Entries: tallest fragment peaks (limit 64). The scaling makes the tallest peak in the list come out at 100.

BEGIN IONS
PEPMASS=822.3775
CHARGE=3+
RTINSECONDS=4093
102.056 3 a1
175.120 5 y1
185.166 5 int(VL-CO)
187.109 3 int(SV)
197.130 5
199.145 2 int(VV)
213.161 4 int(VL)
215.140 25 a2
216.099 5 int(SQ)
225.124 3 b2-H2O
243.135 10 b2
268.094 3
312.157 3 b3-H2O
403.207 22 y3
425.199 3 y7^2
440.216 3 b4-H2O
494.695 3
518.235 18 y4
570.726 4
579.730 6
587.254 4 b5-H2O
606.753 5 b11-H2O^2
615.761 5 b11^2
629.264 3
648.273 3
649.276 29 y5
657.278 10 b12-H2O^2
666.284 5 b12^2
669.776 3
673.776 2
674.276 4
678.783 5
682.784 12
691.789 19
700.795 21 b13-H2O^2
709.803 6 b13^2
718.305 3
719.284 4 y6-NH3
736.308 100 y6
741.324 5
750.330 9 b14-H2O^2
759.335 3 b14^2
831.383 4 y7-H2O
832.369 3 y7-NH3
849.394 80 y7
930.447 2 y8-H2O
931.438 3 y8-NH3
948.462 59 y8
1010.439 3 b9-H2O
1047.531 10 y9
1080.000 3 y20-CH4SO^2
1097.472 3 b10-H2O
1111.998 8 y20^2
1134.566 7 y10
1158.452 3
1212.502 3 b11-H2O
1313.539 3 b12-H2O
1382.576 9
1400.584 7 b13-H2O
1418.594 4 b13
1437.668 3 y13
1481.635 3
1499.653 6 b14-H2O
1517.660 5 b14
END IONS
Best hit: ELSQM(+15.99)QSHASDTSVVLSMDNNR - 99%
Molecular formula: C97H161N31O40S2 | Precursor mass error: +6.0 ppm | Matched intensity: 85% | Bonds covered: 12 of 21 | Organism: Homo sapiens | Neutral mass: 2464.111 Da | Residues the ladder does not order: E1-L2, S3-A9, S10-D11

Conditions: Taxon: Homo sapiens. Note that fragmentation was by HCD.